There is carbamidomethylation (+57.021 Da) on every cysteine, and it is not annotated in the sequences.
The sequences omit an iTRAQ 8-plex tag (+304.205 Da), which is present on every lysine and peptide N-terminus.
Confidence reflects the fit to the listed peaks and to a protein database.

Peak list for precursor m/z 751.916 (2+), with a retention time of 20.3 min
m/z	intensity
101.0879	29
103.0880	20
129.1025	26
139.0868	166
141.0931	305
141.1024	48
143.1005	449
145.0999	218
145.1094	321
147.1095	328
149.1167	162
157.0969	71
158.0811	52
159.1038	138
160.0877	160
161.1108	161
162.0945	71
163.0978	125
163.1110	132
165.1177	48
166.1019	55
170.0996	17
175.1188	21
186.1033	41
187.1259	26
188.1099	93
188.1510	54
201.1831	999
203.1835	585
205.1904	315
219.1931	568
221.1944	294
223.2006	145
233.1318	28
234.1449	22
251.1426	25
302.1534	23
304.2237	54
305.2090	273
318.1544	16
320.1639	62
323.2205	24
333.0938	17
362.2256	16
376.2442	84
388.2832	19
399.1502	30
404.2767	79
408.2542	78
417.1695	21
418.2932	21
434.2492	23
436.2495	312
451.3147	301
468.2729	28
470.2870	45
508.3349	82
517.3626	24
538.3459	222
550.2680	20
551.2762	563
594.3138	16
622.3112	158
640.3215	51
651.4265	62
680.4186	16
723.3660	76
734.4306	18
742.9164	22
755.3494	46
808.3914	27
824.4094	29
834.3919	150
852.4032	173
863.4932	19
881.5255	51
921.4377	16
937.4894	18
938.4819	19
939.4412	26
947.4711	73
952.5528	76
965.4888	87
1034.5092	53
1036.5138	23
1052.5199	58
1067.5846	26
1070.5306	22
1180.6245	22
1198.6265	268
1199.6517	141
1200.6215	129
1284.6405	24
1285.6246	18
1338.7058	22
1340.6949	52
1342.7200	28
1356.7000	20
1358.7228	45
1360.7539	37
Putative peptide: MDAETISK (prob. 98%)
Modifications: only the fixed ones | Molecular formula: C50[13C]14H111N15[15N]2O21S | Calculated mass: 1501.8272 Da | Intensity explained: 26% | Cleavages seen: 6 of 7 | Protein: Alpha-1,4 glucan phosphorylase (MAE_20180, B0JXL3) | Position in protein: 280-287 | Precursor neutral mass: 1501.817 Da
Fragment ions: {"305.21": "cleaved tag", "408.25": "a1", "436.25": "b1", "451.31": "y1", "468.27": "y6-NH3^2", "538.35": "y2", "551.28": "b2", "594.31": "a3", "622.31": "b3", "651.43": "y3", "742.92": "precursor-H2O^2", "824.41": "a5", "834.39": "b5-H2O", "852.40": "b5", "881.53": "y5", "937.49": "a6", "947.47": "b6-H2O", "952.55": "y6", "965.49": "b6", "1034.51": "b7-H2O", "1052.52": "b7", "1067.58": "y7"}

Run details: The sample was sourced from Microcystis aeruginosa. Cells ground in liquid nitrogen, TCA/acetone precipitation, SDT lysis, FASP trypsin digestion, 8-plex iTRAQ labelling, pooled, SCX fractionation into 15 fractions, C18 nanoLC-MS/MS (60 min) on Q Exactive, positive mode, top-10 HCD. Recorded for this sample: strain: FACHB-905; material: cells; medium: BG-11 with varied phosphorus; time: 7 days; mixed conditions: phosphorus 5.4 mg/L (2 replicates), 0.054 mg/L (3 replicates), 0 mg/L (3 replicates); fraction: SCX fraction 8. The protein sample was treated with trypsin for digestion. Instrument = Q Exactive HF; fragmentation = HCD.